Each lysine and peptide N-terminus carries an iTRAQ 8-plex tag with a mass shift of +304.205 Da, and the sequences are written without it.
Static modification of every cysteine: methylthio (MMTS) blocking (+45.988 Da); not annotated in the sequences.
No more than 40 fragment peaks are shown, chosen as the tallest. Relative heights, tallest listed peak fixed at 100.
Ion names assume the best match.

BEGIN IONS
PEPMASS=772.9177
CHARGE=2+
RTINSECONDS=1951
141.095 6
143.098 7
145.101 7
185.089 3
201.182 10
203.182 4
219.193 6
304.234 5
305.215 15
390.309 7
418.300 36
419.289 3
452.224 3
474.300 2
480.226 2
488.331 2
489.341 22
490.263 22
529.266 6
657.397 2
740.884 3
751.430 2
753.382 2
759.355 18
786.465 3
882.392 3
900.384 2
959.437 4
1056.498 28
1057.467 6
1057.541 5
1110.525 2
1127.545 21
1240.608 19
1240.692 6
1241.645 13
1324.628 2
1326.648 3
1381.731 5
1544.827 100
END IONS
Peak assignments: 1544.827 [precursor], 418.300 [b1], 1056.498 [y10], 490.263 [y4], 489.341 [b2], 1127.545 [y11], 759.355 [y7], 305.215 [tag ion], 1241.645 [b10], 390.309 [a1], 959.437 [y9], 786.465 [b5], 480.226 [y9^2+], 1110.525 [y11-NH3]
Peptide matches: {"IAPAEGPDVSER": 0.99}
Elemental formula: C59[13C]7H109N18[15N]O23 | Monoisotopic mass: 1543.8149 Da | Share of listed intensity explained: 69% | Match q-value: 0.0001 | Measured neutral mass: 1543.821 Da | Order not shown by the fragments: A4-E5, G6-D8, V9-S10, E11-R12

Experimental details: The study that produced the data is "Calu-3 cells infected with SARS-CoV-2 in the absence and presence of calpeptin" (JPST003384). Sample organism: Homo sapiens. Experimental condition: strain: Calu-3; material: cells. Peptides were generated by digestion with trypsin. For these measurements the instrument was TripleTOF 5600.